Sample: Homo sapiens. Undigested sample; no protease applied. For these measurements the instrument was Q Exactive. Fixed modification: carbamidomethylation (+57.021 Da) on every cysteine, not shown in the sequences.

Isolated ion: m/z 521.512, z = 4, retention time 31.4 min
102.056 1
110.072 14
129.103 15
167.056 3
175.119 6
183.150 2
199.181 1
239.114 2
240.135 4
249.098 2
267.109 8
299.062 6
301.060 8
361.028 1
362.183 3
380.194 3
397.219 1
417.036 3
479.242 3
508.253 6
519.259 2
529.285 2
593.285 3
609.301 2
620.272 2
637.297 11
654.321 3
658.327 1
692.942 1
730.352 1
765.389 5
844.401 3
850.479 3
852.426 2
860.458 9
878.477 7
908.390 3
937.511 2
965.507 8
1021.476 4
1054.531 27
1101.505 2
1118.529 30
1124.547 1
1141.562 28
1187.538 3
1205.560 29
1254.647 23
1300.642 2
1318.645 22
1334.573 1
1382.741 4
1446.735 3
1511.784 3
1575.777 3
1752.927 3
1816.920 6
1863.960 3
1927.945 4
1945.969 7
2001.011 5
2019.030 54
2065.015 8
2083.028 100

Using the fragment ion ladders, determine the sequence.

The precursor m/z of 521.512 at charge 4+ translates to a neutral mass of 2082.019 Da.

From the C-terminus, the y series, with water plus one proton (19.018) as its origin:
y1 175.119: +156.101 = R
y? 593.285: +418.166 = a gap of unknown composition
y? 908.390: +315.105 = possibly E + W (order not shown)
y? 1021.476: +113.086 = L/I
y? 1118.529: +97.053 = P
y? 1205.560: +87.031 = S
y? 1318.645: +113.085 = L/I
y? 1446.735: +128.090 = K
y? 1575.777: +129.042 = E
y? 1816.920: +241.143 = possibly L/I + Q (order not shown)
y? 1945.969: +129.049 = E
Whole peptide (MH+) minus the last y ion: 137.06 = H

b fragments, read from the N-terminus, starting with one proton (1.007):
b2 267.109: +266.102 = possibly E + H (order not shown)
b3 380.194: +113.085 = L/I
b4 508.253: +128.059 = Q
b5 637.297: +129.044 = E
b6 765.389: +128.092 = K
b7 878.477: +113.088 = L/I
b8 965.507: +87.030 = S

Reading, N- to C-terminus: HELQEKLSPL[315.105][418.166]R (unresolved stretches are given as masses). Each L may be isoleucine.

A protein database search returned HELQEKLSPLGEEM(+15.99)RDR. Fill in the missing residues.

- GEE: calculated 315.107, observed 315.105
- M(+15.99)RD: calculated 418.163, observed 418.166
Calculated mass 2082.016 Da; observed 2082.019 Da.

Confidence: almost certain
Labelled peaks:
imm E 102.056
imm H 110.072
y1+ 175.119
a2+ 239.114
b2-H2O+ 249.098
b2+ 267.109
b3-H2O+ 362.183
b3+ 380.194
b4+ 508.253
y4-CH4SO+ 529.285
y4+ 593.285
a5+ 609.301
b5-NH3+ 620.272
b5+ 637.297
y5-CH4SO+ 658.327
b6+ 765.389
a7+ 850.479
y14++ 852.426
b7-H2O+ 860.458
b7+ 878.477
y7+ 908.390
a8+ 937.511
b8+ 965.507
y8+ 1021.476
y9-CH4SO+ 1054.531
y9-NH3+ 1101.505
y9+ 1118.529
y10-CH4SO+ 1141.562
y10+ 1205.560
y11-CH4SO+ 1254.647
y11-H2O+ 1300.642
y11+ 1318.645
y12-CH4SO+ 1382.741
y12+ 1446.735
y13-CH4SO+ 1511.784
y13+ 1575.777
y15-CH4SO+ 1752.927
y15+ 1816.920
y16-H2O+ 1927.945
y16+ 1945.969
prec+ 2083.028